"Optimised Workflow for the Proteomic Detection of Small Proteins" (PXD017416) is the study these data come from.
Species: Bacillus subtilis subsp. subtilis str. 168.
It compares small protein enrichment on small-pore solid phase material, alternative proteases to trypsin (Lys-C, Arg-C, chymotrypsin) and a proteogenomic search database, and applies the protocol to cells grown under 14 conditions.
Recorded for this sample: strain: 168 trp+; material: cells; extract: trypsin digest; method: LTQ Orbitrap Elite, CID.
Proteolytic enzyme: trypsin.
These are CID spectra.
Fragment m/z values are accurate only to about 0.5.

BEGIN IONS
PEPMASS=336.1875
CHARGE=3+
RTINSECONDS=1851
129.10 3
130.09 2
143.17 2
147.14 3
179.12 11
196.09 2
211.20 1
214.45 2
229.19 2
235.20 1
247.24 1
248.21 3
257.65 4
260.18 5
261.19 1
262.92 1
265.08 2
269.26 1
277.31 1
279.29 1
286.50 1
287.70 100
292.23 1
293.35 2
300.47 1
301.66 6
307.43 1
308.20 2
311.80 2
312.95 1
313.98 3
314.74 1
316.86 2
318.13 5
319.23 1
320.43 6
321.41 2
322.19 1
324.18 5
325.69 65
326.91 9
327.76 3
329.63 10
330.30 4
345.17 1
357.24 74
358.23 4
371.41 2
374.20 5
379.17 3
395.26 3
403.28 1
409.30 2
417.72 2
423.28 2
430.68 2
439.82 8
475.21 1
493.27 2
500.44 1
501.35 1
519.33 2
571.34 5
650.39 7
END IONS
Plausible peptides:
#1 ERAMKMLK (confidence 80%)
Neutral mass: 1005.541 Da
Fragment ions: y1 147.14, y4 519.33, y5 650.39, y5++ 325.69, b3 357.24, b3++ 179.12, b7+++ 287.70, y1-H2O 129.10, b3 isotope 358.23